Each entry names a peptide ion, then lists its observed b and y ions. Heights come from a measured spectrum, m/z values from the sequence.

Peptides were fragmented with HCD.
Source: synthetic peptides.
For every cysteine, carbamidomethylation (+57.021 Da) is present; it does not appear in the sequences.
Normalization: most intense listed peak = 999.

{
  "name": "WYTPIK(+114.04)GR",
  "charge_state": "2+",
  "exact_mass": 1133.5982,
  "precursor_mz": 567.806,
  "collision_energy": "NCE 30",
  "x": [175.119, 232.140, 294.185, 342.711, 350.150, 393.235, 451.198, 474.278, 587.362, 684.415, 785.463, 948.526],
  "rel": [20, 60, 20, 190, 230, 130, 130, 70, 60, 999, 799, 190],
  "label": ["y1", "y2", "y4^2", "y5^2", "b2", "y6^2", "b3", "y3", "y4", "y5", "y6", "y7"]
}

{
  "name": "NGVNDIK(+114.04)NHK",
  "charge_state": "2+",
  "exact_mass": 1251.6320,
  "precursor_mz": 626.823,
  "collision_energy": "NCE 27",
  "x": [147.113, 172.072, 271.140, 385.183, 398.215, 491.757, 500.210, 541.291, 569.802, 640.353, 753.437, 855.432, 868.464, 982.506],
  "rel": [170, 280, 470, 80, 150, 200, 70, 210, 340, 310, 200, 100, 240, 999],
  "label": ["y1", "b2", "b3", "b4", "y3", "y7^2", "b5", "y8^2", "y9^2", "y4", "y5", "b7", "y6", "y7"]
}

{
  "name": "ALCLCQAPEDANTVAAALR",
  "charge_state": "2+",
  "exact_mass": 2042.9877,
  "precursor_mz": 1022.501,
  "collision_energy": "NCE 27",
  "x": [175.119, 185.128, 288.203, 345.159, 359.240, 430.277, 458.243, 501.314, 600.383, 614.320, 618.274, 701.430, 746.332, 793.883, 815.473, 817.370, 850.425, 886.510, 930.441, 1001.537, 1130.580, 1227.633, 1298.670, 1426.729, 1586.759, 1699.843],
  "rel": [30, 10, 30, 170, 50, 50, 60, 100, 30, 20, 50, 20, 70, 30, 30, 230, 20, 60, 20, 40, 20, 999, 270, 100, 100, 30],
  "label": ["y1", "b2", "y2", "b3", "y3", "y4", "b4", "y5", "y6", "y12^2", "b5", "y7", "b6", "y15^2", "y8", "b7", "y16^2", "y9", "y17^2", "y10", "y11", "y12", "y13", "y14", "y15", "y16"]
}

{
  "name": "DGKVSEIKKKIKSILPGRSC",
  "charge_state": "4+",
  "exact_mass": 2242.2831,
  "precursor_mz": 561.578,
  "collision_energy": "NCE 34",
  "x": [179.048, 288.632, 301.151, 345.174, 400.219, 452.285, 479.203, 481.296, 487.251, 493.287, 518.991, 543.340, 556.685, 576.256, 615.364, 616.294, 648.387, 677.924, 689.340, 693.916, 721.440, 729.378, 777.983, 802.424, 834.525, 889.456],
  "rel": [60, 450, 50, 40, 70, 30, 80, 20, 10, 10, 110, 20, 300, 999, 20, 40, 30, 20, 80, 20, 10, 20, 40, 10, 20, 20],
  "label": ["y1", "y5^2", "b3", "y6^2", "b4", "b12^3", "y4", "b13^3", "b5", "b9^2", "b14^3", "y14^3", "b15^3", "y5", "y16^3", "b6", "y17^3", "b12^2", "y6", "y12^2", "b13^2", "b7", "b14^2", "y7", "b15^2", "y8"]
}

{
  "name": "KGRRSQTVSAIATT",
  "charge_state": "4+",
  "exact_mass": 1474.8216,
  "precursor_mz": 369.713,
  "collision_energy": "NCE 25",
  "x": [120.066, 221.113, 272.160, 305.182, 334.193, 357.872, 407.736, 452.928, 457.270, 500.786, 536.305, 592.847, 628.365],
  "rel": [370, 90, 110, 30, 30, 30, 170, 50, 80, 90, 999, 909, 689],
  "label": ["y1", "y2", "b7^3", "b8^3", "b9^3", "b10^3", "b7^2", "b13^3", "b8^2", "b9^2", "b10^2", "b11^2", "b12^2"]
}

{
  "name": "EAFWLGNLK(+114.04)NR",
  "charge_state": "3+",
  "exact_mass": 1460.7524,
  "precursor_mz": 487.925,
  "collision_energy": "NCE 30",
  "x": [175.119, 201.087, 266.154, 289.162, 322.696, 348.155, 379.717, 408.228, 464.770, 531.300, 557.809, 644.384, 758.427, 815.448, 928.532, 1114.612],
  "rel": [150, 140, 30, 420, 160, 60, 160, 290, 380, 689, 230, 290, 210, 999, 380, 30],
  "label": ["y1", "b2", "y3^2", "y2", "y4^2", "b3", "y5^2", "y6^2", "y7^2", "y3", "y8^2", "y4", "y5", "y6", "y7", "y8"]
}

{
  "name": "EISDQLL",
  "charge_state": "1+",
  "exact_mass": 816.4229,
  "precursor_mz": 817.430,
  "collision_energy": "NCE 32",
  "x": [132.102, 243.134, 245.186, 330.166, 445.193, 573.251, 686.336],
  "rel": [388, 858, 212, 212, 306, 999, 411],
  "label": ["y1", "b2", "y2", "b3", "b4", "b5", "b6"]
}

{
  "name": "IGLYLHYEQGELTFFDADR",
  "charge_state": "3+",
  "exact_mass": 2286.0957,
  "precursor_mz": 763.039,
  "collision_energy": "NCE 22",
  "x": [171.113, 175.119, 284.197, 361.183, 385.677, 436.201, 476.210, 492.743, 557.264, 559.287, 587.798, 623.278, 652.320, 708.862, 759.385, 770.347, 832.920, 871.394, 906.454, 920.929, 984.479, 989.509, 1002.460, 1059.002, 1087.513, 1117.568, 1170.543, 1174.589, 1303.632, 1416.716],
  "rel": [20, 40, 20, 80, 140, 180, 320, 160, 30, 90, 90, 879, 969, 529, 619, 999, 100, 869, 40, 70, 470, 100, 270, 180, 260, 100, 120, 40, 330, 140],
  "label": ["b2", "y1", "b3", "y3", "y6^2", "y7^2", "y4", "y8^2", "y9^2", "b9^2", "b10^2", "y5", "b11^2", "b12^2", "b13^2", "y6", "b14^2", "y7", "b15^2", "y15^2", "y8", "b8", "y16^2", "y17^2", "y18^2", "b9", "y10", "b10", "b11", "b12"]
}

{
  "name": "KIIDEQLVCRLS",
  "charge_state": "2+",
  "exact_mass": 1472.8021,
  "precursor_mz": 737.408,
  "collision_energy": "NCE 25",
  "x": [242.186, 355.270, 470.297, 535.266, 628.345, 634.334, 684.887, 747.418, 875.477, 1004.519, 1119.546, 1232.630, 1345.714],
  "rel": [200, 200, 400, 400, 400, 400, 999, 400, 400, 599, 599, 999, 200],
  "label": ["b2", "b3", "b4", "y4", "b10^2", "y5", "b11^2", "y6", "y7", "y8", "y9", "y10", "y11"]
}

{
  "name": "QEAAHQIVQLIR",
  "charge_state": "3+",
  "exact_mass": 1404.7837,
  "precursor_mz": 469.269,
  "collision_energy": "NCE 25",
  "x": [175.119, 258.108, 265.176, 288.203, 314.711, 333.154, 389.696, 401.287, 435.282, 503.811, 529.346, 537.242, 539.330, 574.849, 628.414, 639.370, 665.300, 741.498, 778.384, 869.557, 877.453],
  "rel": [110, 40, 40, 100, 50, 70, 30, 320, 30, 120, 999, 70, 100, 320, 569, 100, 20, 210, 10, 100, 10],
  "label": ["y1", "b2", "y4^2", "y2", "y5^2", "b6^2", "b7^2", "y3", "y7^2", "y8^2", "y4", "b5", "y9^2", "y10^2", "y5", "y11^2", "b6", "y6", "b7", "y7", "b8"]
}

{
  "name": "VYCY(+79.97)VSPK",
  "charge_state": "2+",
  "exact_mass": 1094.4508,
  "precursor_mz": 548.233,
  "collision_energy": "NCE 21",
  "x": [244.166, 263.139, 331.198, 417.167, 423.170, 430.266, 498.698, 666.199, 673.296, 765.268, 833.326, 852.300, 996.390],
  "rel": [70, 320, 50, 130, 80, 60, 529, 30, 160, 30, 999, 30, 160],
  "label": ["y2", "b2", "y3", "y6^2", "b3", "y4", "y7^2", "b4", "y5", "b5", "y6", "b6", "y7"]
}